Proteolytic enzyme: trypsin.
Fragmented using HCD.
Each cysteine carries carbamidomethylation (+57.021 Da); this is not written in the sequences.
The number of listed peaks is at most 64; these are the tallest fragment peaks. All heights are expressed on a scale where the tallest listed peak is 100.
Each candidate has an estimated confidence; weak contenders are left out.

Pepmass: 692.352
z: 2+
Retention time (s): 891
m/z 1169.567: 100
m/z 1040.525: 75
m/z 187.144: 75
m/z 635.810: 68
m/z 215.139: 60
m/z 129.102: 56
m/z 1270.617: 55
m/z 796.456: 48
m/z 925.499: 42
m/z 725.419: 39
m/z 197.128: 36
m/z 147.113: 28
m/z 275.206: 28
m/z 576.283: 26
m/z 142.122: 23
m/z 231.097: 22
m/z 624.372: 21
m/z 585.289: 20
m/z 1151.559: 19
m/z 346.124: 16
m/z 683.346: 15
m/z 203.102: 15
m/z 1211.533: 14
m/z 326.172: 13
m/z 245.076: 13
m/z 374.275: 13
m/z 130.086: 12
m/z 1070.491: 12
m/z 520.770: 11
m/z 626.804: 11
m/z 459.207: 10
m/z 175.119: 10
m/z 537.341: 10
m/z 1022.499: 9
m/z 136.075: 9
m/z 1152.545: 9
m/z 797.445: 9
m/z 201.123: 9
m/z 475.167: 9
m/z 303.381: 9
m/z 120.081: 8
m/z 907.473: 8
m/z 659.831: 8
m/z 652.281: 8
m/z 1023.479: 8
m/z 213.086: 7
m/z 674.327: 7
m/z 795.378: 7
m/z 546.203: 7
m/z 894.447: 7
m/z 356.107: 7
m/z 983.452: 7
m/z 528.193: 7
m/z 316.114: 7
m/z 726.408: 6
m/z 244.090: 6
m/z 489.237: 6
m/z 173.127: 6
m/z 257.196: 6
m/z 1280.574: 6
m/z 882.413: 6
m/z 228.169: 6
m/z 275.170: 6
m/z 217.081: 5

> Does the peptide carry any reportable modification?
Modifications to report: none.

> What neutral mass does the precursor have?
Applying (m/z − 1.00728) × 2 yields 1382.689 Da.

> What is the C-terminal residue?
Lysine, symbol K.

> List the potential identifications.
ITEDEATSYVKK (0.99)

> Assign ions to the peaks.
129.10 y1-H2O, 130.09 y1-NH3, 136.08 Y immonium, 147.11 y1, 187.14 a2, 197.13 b2-H2O, 203.10 int TE-CO, 213.09 int TE-H2O, 215.14 b2, 217.08 int ED-CO, 228.17 int VK, 231.10 int TE, 245.08 int ED, 257.20 y2-H2O, 275.21 y2, 316.11 int DEA, 326.17 b3-H2O, 346.12 int TED, 374.28 y3, 459.21 b4, 475.17 int TEDE, 520.77 y9 2+, 537.34 y4, 576.28 y10-H2O 2+, 585.29 y10 2+, 624.37 y5, 626.80 y11-H2O 2+, 635.81 y11 2+, 683.35 precursor-H2O 2+, 725.42 y6, 796.46 y7, 925.50 y8, 1040.53 y9, 1151.56 y10-H2O, 1152.55 y10-NH3, 1169.57 y10, 1270.62 y11

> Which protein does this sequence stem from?
cAMP-dependent protein kinase type I-alpha regulatory subunit (PRKAR1A, A0A2B4RPG0), residues 97 to 108.